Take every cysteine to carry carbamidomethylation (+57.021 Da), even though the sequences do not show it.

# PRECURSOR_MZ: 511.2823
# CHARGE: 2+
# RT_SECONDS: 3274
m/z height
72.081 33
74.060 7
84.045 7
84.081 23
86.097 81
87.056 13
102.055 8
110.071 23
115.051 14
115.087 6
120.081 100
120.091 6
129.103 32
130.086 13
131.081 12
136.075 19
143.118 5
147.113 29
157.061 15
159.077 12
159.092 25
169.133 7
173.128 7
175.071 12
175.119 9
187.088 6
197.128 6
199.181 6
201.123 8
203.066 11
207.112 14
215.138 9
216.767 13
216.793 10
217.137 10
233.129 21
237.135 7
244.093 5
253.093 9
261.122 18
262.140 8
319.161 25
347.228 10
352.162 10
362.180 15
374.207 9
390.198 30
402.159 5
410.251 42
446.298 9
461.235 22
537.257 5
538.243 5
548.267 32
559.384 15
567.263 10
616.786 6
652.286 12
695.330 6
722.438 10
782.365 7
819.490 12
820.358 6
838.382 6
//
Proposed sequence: SDPYLVISK
Confidence: confident, 99%
Modified residues: none
Molecular formula: C47H76N10O15
Bond coverage: 6 of 8
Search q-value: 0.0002
Interpreted peaks:
147.113: y1
347.228: y3
446.298: y4
559.384: y5
722.438: y6
819.490: y7
410.251: y7++
203.066: b2
129.103: y1-H2O
130.086: y1-NH3
215.138: y4-NH3++
175.071: a2
374.207: int. PYL
72.081: V immonium
84.081: K-NH3 immonium
86.097: L/I immonium
136.075: Y immonium
Likely co-fragmented peptide: GGWVHDVSFSAAGDK (3+, m/z 511.58): b2 115.051, y2 262.140, y3 319.161, y4 390.198, y5 461.235, b5 537.257, y6 548.267, b6 652.286, y7 695.330, y8 782.365, b8 838.382

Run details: Peptides were generated by digestion with trypsin. MS2 spectra: HCD, acquired on Q Exactive HF-X.